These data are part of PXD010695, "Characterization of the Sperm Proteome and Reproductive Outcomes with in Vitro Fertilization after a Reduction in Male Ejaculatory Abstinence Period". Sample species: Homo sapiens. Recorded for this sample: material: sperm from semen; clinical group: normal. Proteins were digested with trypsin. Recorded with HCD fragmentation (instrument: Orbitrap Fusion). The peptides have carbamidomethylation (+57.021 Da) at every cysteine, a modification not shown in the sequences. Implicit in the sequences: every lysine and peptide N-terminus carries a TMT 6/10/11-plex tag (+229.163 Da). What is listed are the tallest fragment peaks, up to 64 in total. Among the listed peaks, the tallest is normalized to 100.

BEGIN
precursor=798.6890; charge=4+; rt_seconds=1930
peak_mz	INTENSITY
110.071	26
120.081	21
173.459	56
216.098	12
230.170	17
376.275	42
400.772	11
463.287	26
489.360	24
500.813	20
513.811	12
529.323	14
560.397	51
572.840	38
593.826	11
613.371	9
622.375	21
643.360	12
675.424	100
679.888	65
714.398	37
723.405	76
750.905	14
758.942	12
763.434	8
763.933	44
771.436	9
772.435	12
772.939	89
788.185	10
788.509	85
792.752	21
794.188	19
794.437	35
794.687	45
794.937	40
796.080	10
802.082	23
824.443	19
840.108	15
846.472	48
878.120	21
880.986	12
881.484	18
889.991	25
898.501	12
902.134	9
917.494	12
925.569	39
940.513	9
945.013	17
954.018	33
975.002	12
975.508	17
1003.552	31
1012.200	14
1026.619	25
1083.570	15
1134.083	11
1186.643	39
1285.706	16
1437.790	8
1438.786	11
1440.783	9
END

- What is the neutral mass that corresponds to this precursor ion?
  3190.727 Da, i.e. (m/z − 1.00728) × 4.

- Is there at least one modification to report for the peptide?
  No, none to report.

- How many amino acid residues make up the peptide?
  Residue count: 23.

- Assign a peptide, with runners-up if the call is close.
  - KVNAEGSVDSVFSQVCTHLDALK - 99%

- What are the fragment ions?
  376.275 y1+
489.360 y2+
560.397 y3+
675.424 y4+
788.509 y5+
925.569 y6+
463.287 y6++
1026.619 y7+
513.811 y7++
1186.643 y8+
593.826 y8++
1285.706 y9+
643.360 y9++
750.905 y11++
824.443 y12++
917.494 y14++
975.002 y15++
400.772 b3++
500.813 b5++
529.323 b6++
572.840 b7++
622.375 b8++
679.888 b9++
723.405 b10++
772.939 b11++
846.472 b12++
889.991 b13++
954.018 b14++
1003.552 b15++
1083.570 b16++
1134.083 b17++
802.082 b18+++
878.120 b20+++
613.371 b8-H2O++
714.398 b10-H2O++
763.933 b11-H2O++
880.986 b13-H2O++
945.013 b14-H2O++
794.188 precursor-H2O++++
794.437 precursor-NH3++++
216.098 int(SQ)
110.071 immonium H
120.081 immonium F
230.170 intact tag
794.687 precursor-NH3++++ iso1
794.937 precursor-NH3++++ iso2
881.484 b13-H2O++ iso1
975.508 y15++ iso1